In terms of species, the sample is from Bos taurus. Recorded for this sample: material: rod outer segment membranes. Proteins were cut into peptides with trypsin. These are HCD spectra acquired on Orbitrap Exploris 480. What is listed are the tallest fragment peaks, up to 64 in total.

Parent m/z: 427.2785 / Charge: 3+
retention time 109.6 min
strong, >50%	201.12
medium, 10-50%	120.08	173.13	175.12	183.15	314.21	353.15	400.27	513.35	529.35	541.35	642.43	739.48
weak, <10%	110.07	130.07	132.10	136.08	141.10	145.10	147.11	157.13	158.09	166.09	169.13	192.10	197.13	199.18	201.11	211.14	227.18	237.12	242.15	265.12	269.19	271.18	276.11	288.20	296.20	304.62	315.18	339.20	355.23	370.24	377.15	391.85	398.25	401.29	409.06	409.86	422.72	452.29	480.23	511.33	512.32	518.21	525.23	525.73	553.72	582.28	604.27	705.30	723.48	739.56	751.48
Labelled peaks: b5 = 541.35, internal SLL = 314.21, y4 = 529.35, y6 = 739.48, a5 = 513.35, y5 = 642.43, y1 = 175.12, y3 = 401.29, internal SLL-H2O = 296.20, y6^2 = 370.24, internal PLQ = 339.20, y4-NH3 = 512.32, y2 = 288.20, b5^2 = 271.18, b3 = 315.18, internal LPLQ = 452.29, y4-H2O = 511.33, b7 = 751.48, b3^2 = 158.09, internal LQL = 355.23
Top hit: RASLLPLQLLR (99%)
Modifications: none | Chemical formula: C58H106N18O14 | Calculated monoisotopic mass: 1278.8136 Da | Precursor error: +0.1 ppm | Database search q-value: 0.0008 | Protein match: Ankyrin repeat domain 33B (ANKRD33B, E1BQ20) | Protein's organism: Bos taurus | Measured neutral mass: 1278.814 Da